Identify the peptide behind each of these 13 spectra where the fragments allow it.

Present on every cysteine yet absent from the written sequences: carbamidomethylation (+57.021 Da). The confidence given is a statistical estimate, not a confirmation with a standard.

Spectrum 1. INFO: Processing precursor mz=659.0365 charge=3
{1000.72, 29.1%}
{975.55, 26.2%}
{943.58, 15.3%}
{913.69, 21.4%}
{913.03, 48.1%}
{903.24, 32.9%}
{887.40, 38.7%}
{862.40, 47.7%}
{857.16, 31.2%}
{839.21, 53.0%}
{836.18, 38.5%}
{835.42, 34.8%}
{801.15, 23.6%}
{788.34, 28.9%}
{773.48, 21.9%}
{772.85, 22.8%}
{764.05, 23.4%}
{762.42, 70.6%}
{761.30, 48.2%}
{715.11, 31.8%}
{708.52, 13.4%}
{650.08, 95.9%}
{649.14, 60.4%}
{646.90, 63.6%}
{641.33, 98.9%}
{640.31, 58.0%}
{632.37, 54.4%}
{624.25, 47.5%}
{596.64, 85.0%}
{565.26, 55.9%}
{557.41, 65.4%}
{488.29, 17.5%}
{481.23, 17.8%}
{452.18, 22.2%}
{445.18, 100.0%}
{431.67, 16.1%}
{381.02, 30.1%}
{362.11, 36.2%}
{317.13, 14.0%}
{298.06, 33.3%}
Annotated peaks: y4 = 452.18, y6 = 624.25, y7 = 761.30, y8 = 862.40, y8(2+) = 431.67, y9 = 975.55, y9(2+) = 488.29, y13(2+) = 708.52, y14(2+) = 772.85, y15(2+) = 839.21, y16(2+) = 903.24, y17(3+) = 640.31, b7 = 788.34, b8 = 887.40, b9 = 1000.72, b10(2+) = 557.41, b14(2+) = 762.42, b17(2+) = 913.03, y14-H2O(2+) = 764.05
Candidate: GLQK(+4.03)EEVVLLTHGDSVDK(+4.03)
Probability: 99%
Organism: Homo sapiens

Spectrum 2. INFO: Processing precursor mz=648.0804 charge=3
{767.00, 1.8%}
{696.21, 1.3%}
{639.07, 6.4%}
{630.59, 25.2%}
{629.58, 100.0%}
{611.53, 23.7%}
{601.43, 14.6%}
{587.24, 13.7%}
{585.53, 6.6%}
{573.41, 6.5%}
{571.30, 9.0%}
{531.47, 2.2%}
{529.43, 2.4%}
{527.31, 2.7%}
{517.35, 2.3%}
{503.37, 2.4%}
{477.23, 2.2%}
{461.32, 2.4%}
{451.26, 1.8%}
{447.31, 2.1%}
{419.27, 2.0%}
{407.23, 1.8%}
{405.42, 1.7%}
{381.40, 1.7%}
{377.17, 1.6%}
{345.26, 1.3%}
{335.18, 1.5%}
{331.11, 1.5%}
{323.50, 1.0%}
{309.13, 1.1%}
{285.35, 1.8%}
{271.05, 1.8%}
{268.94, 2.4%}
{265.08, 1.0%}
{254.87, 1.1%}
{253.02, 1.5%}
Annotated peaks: y5 = 529.43, b10(2+) = 517.35, b4-H2O = 447.31
Candidate: K(+4.03)K(+4.03)TVFPGAVPVLPASPPPK(+4.03)
Probability: 45%

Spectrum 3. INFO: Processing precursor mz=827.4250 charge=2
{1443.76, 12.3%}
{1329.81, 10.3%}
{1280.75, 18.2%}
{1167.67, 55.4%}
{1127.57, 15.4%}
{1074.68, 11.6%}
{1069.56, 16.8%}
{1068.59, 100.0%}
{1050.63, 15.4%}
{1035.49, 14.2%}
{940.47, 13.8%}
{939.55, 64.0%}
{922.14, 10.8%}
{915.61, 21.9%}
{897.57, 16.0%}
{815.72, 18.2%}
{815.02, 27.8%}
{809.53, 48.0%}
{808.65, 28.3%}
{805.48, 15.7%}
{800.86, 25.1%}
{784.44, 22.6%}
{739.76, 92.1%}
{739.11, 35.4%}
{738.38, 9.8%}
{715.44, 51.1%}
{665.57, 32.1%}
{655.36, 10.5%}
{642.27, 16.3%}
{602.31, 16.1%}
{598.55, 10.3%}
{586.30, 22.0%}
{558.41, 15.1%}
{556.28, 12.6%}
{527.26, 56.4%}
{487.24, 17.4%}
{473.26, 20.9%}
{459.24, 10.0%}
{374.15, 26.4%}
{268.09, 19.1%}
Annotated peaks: y2 = 268.09, y5 = 527.26, y6 = 642.27, y7 = 739.11, y9 = 939.55, y10 = 1068.59, y11 = 1167.67, y12 = 1280.75, y13 = 1443.76, b3 = 374.15, b4 = 487.24, b5 = 586.30, b6 = 715.44, b8 = 915.61, b10 = 1127.57, b8-H2O = 897.57, a4 = 459.24, a5 = 558.41, y9+i = 940.47, y10+i = 1069.56
Candidate: LPYLVELSPDGSDSR(+6.02)
Probability: 98%

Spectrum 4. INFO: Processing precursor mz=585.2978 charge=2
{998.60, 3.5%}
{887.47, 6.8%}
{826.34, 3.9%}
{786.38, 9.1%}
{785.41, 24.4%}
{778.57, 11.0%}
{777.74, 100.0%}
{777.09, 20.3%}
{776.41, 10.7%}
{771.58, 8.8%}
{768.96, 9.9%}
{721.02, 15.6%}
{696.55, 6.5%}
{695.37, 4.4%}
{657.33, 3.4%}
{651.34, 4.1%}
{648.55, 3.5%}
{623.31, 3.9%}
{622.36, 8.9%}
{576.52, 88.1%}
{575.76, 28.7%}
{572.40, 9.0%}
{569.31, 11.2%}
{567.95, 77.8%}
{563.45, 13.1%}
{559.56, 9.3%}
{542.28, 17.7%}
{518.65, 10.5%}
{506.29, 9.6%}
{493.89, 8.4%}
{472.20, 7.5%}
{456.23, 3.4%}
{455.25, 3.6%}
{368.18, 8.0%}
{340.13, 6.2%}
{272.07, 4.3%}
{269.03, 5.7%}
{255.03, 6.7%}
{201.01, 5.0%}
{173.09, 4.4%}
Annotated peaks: y5 = 622.36, y6 = 785.41, y9 = 998.60, b4-NH3 = 269.03, b5-NH3 = 368.18, a3 = 201.01, parent-H2O(2+) = 576.52, y5+i = 623.31, y6+i = 786.38
Candidate: GNGGVYGWDLK(+4.03)
Probability: 45%

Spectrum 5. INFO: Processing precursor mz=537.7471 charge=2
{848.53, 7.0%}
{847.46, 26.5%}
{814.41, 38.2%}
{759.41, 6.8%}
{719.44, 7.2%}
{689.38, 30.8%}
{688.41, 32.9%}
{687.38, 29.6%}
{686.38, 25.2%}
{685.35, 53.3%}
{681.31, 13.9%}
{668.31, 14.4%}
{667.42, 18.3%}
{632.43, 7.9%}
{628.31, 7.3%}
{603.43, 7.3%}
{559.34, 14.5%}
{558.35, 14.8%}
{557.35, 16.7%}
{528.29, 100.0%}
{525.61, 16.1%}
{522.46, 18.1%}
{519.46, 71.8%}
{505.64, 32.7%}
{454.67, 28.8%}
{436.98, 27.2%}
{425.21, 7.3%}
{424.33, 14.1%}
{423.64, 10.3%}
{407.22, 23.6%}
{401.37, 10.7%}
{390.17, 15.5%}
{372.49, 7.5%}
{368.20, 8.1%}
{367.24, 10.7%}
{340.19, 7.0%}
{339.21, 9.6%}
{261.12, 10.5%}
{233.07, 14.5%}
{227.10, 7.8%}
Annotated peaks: y3 = 407.22, y5 = 685.35, y6 = 814.41, b2 = 261.12, b3 = 390.17, a2 = 233.07, parent-H2O(2+) = 528.29, y5+i = 686.38
Candidate: M(+15.99)IEYDPER(+6.02)
Probability: 99%
Organism: Homo sapiens

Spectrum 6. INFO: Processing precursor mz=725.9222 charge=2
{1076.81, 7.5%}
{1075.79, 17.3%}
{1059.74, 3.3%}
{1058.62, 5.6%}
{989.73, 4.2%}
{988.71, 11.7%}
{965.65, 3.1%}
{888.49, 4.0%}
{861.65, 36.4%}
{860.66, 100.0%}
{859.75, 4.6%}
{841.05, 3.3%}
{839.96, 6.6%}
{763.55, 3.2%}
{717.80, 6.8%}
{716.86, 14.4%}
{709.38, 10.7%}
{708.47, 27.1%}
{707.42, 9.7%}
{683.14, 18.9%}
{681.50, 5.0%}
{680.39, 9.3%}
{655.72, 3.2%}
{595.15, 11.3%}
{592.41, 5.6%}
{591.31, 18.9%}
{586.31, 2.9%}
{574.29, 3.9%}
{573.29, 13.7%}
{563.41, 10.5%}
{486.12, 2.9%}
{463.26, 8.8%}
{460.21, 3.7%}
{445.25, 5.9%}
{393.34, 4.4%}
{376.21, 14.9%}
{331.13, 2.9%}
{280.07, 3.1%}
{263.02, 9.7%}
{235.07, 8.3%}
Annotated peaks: y3 = 393.34, y5 = 563.41, y7 = 763.55, y8 = 860.66, y9 = 988.71, y10 = 1075.79, y11(2+) = 595.15, b2 = 263.02, b3 = 376.21, b4 = 463.26, b5 = 591.31, b8 = 888.49, b10 = 1058.62, b4-H2O = 445.25, b5-H2O = 573.29, a2 = 235.07, parent-H2O(2+) = 716.86, b5+i = 592.41, y8+i = 861.65, y9+i = 989.73, b10+i = 1059.74, y10+i = 1076.81
Candidate: DFLSQPSLGLLVR(+6.02)
Probability: 99%
Organism: Homo sapiens

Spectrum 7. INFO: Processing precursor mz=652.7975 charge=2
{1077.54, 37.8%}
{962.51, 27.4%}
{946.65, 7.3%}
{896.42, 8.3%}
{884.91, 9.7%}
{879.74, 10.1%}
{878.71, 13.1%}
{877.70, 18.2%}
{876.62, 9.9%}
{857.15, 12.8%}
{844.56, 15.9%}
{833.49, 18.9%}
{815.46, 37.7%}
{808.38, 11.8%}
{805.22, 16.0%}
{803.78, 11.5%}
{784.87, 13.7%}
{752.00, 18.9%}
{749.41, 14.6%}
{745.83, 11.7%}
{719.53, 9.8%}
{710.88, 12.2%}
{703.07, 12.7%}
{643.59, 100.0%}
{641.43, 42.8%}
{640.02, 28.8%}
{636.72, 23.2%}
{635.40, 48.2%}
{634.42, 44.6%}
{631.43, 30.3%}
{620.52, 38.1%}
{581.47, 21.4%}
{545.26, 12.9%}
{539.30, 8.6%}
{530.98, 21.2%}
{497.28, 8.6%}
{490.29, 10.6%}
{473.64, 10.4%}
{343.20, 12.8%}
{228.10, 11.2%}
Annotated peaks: y7 = 815.46, y8 = 962.51, y9 = 1077.54, y9(2+) = 539.30, b2 = 228.10, b3 = 343.20, b4 = 490.29, parent-H2O(2+) = 643.59
Candidate: NLDFGIDM(+15.99)DSR(+6.02)
Probability: 45%

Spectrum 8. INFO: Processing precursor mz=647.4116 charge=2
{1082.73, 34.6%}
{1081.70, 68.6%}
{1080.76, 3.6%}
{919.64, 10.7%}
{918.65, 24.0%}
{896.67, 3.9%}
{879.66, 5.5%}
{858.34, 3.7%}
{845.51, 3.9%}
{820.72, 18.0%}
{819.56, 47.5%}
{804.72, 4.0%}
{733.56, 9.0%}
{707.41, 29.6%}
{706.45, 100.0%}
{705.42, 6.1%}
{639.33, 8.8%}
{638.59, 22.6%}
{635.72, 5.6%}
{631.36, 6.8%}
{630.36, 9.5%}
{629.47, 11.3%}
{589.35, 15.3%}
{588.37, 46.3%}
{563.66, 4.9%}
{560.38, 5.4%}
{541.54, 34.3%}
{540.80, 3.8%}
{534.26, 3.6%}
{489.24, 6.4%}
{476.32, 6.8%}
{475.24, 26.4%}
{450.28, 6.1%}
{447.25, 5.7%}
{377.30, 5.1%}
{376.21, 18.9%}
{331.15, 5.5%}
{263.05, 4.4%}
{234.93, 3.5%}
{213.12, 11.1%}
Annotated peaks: y6 = 706.45, y7 = 819.56, y8 = 918.65, y9 = 1081.70, y9(2+) = 541.54, b2 = 213.12, b3 = 376.21, b4 = 475.24, b5 = 588.37, a4 = 447.25, a5 = 560.38, parent-H2O(2+) = 638.59, parent-NH3(2+) = 639.33, b3+i = 377.30, b4+i = 476.32, b5+i = 589.35, y6+i = 707.41, y7+i = 820.72, y8+i = 919.64, y9+i = 1082.73
Candidate: VIYVLPMLTIK(+4.03)
Probability: 85%
Organism: Homo sapiens

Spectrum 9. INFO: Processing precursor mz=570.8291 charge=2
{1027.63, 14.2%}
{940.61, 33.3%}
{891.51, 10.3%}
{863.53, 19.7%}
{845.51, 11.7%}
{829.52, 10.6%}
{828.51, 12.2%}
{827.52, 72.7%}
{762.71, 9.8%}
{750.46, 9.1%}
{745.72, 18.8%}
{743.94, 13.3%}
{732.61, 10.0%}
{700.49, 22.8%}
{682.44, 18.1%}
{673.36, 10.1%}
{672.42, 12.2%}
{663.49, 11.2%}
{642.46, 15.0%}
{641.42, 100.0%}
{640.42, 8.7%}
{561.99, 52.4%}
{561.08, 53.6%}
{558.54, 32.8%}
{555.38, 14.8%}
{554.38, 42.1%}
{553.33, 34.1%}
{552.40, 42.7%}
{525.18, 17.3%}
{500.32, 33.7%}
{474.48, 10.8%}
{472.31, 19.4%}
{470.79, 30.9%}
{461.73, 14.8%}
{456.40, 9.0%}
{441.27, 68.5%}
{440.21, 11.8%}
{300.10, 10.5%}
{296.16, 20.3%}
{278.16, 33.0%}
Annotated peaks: y2 = 278.16, y3 = 441.27, y4 = 554.38, y5 = 641.42, y6 = 827.52, y7 = 940.61, y7(2+) = 470.79, y8 = 1027.63, b4 = 500.32, b6 = 700.49, b7 = 863.53, b3-H2O = 296.16, b6-H2O = 682.44, b7-H2O = 845.51, a4 = 472.31, a6 = 672.42, y4+i = 555.38, y5+i = 642.46, y6+i = 828.51
Candidate: ISLWSLYPR(+6.02)
Probability: 99%
Organism: Homo sapiens

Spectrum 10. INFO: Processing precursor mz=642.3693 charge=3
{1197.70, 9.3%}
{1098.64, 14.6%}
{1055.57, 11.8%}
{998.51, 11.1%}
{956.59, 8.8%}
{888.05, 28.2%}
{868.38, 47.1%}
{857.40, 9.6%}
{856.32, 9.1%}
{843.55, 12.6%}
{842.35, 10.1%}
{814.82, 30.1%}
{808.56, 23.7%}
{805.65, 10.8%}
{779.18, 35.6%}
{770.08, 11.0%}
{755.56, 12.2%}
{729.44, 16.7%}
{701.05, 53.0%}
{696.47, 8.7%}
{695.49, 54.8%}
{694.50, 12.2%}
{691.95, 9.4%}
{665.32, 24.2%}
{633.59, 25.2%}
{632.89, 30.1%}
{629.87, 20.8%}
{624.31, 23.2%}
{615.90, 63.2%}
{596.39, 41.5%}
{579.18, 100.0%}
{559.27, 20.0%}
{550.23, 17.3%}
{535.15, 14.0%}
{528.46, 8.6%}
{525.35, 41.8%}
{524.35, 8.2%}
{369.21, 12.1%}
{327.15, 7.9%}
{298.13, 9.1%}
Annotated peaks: y2 = 298.13, y3 = 369.21, y5 = 525.35, y6 = 596.39, y7 = 695.49, y8 = 808.56, b11(2+) = 559.27, b12(2+) = 615.90, b13(2+) = 665.32, b14(2+) = 701.05, b15(2+) = 729.44, b16(2+) = 779.18, b17(2+) = 814.82, b14-H2O(2+) = 691.95, b16-H2O(2+) = 770.08, b17-H2O(2+) = 805.65, b18(2+) or y18-H2O(2+) = 888.05, y7+i = 696.47
Candidate: K(+4.03)VQGGALEDSQLVAGVAFK(+4.03)
Probability: 90%
Organism: Homo sapiens

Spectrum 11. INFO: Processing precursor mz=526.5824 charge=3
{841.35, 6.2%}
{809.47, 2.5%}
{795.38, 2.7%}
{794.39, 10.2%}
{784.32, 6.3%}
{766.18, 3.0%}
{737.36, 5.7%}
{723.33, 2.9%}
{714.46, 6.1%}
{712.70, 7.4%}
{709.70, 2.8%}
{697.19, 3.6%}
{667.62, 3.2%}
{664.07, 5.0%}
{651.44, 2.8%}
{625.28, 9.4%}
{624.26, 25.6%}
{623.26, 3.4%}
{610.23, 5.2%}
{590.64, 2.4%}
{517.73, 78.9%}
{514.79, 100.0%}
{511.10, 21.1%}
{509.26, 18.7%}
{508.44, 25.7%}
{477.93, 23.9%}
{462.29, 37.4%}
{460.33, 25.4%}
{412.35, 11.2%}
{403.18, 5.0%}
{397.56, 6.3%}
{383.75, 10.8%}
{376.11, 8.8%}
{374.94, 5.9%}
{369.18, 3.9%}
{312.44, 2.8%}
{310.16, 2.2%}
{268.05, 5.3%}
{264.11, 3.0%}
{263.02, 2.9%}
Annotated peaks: y5 = 624.26, y6 = 737.36, y6(2+) = 369.18, y7 = 794.39, b6 = 610.23, b7 = 697.19, b8 = 784.32, b9 = 841.35, b10(2+) = 477.93, b14(2+) = 714.46, b8-H2O(2+) = 383.75, b9-H2O(2+) = 412.35, y5+i = 625.28, y7+i = 795.38
Candidate: HEGTGQSSGITDQEK(+4.03)
Probability: 80%

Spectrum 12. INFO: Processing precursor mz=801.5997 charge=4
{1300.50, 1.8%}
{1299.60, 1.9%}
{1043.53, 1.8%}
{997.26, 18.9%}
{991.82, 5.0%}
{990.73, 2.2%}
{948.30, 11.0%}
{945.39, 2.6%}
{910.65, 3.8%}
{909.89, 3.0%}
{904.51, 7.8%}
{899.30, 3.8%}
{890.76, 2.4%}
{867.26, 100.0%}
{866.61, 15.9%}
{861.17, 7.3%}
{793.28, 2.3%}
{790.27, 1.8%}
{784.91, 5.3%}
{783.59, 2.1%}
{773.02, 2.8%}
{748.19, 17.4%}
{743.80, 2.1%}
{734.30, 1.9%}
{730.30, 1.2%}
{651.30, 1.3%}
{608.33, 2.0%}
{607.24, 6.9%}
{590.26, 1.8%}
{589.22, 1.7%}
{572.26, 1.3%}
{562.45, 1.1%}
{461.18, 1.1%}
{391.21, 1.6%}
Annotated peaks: b10 = 1043.53, b15-H2O(2+) = 784.91
Candidate: K(+4.03)LPANISEDAEEGEVSDEDSADEIDDDCK(+4.03)
Probability: 50%

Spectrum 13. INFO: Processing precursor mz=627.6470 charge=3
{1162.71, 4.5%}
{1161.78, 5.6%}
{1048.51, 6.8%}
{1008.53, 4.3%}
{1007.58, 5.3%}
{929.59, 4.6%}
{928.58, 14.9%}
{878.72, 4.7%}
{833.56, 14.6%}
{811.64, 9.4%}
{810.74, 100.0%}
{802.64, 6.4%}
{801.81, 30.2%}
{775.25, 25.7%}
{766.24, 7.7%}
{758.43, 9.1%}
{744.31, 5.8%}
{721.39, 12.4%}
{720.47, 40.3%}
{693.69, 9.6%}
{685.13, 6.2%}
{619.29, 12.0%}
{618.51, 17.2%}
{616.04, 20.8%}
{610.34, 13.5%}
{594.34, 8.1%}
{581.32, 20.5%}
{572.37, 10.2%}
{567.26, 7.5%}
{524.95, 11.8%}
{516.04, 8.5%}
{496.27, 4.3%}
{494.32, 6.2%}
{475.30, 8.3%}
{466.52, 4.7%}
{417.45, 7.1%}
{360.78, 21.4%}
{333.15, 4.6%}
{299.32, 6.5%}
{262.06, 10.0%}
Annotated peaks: y4 = 494.32, y6 = 720.47, y6(2+) = 360.78, y7 = 833.56, y7(2+) = 417.45, y12(2+) = 693.69, y13(2+) = 775.25, y14(2+) = 810.74, y15(3+) = 594.34, b2 = 262.06, b3 = 333.15, b4 = 496.27, b8(2+) = 475.30, b9 = 1048.51, b9(2+) = 524.95, b10 = 1161.78, b10(2+) = 581.32, b9-H2O(2+) = 516.04, b10-H2O(2+) = 572.37, y6+i = 721.39, b10+i = 1162.71
Candidate: TCAYTNHTVLPEALER(+6.02)
Probability: 90%

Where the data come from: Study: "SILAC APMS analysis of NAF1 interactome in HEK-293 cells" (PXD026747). Organism: Homo sapiens. Digestion: trypsin. The spectra were recorded on LTQ Orbitrap Elite. MS2 resolution: low (0.5 m/z tolerance).